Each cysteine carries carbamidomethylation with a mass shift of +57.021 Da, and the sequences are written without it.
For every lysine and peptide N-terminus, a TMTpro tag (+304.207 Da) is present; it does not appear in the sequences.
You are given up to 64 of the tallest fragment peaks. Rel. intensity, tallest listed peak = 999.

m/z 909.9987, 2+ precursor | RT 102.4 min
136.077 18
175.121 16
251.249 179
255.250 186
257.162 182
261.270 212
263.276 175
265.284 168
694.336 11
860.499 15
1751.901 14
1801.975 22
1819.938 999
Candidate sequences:
* EMEQFTQVAK - tentative, 60%
Precursor neutral mass: 1817.983 Da
Interpreted peaks:
b3 694.336

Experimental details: The origin of the sample is Cricetulus griseus. Experimental condition: run type: fraction series; strain: CHO-K1 GS; material: cells; extract: tryptic peptides, high pH reversed-phase fraction; fraction: fraction 2. The digestion used trypsin. Instrument: timsTOF Pro.